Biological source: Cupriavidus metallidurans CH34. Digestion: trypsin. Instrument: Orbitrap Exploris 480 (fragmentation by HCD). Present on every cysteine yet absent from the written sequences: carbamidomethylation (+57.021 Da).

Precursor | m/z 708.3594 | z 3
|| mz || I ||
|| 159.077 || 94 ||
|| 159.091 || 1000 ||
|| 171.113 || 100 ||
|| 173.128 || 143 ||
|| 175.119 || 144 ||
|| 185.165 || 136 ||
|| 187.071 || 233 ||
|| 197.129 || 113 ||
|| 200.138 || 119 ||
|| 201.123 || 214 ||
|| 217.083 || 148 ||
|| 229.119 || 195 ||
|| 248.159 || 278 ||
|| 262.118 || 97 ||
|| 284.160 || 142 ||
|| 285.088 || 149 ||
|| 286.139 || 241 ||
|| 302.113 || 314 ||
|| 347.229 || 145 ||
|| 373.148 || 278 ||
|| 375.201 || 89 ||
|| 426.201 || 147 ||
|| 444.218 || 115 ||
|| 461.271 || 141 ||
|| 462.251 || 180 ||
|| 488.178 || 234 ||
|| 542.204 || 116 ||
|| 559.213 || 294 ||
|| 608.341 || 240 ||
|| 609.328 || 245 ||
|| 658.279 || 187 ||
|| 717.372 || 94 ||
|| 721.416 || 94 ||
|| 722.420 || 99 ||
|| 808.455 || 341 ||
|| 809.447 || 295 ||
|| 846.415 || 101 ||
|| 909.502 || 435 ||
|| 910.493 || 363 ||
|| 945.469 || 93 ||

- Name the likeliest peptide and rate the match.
  1. ADWDAVIDTNLTSLFNVTK	0.99

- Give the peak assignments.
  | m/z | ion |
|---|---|
| 248.159 | y2 |
| 347.229 | y3 |
| 461.271 | y4 |
| 608.341 | y5 |
| 721.416 | y6 |
| 808.455 | y7 |
| 909.502 | y8 |
| 187.071 | b2 |
| 373.148 | b3 |
| 488.178 | b4 |
| 559.213 | b5 |
| 658.279 | b6 |
| 809.447 | y15-H2O++ |
| 159.077 | a2 |
| 171.113 | int(AV) |
| 173.128 | int(SL-CO) |
| 201.123 | int(SL) |
| 217.083 | int(DT) |
| 229.119 | int(ID) |
| 262.118 | int(FN) |
| 286.139 | int(DAV) |
| 302.113 | int(DW) |
| 375.201 | int(LFN) |
| 159.091 | W immonium |

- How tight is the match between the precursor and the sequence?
  Theoretical m/z 708.3600; mass error -0.9 ppm.

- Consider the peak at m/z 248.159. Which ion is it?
  The m/z 248.159 peak is y2, meaning the last 2 residues (TK), charge 1+.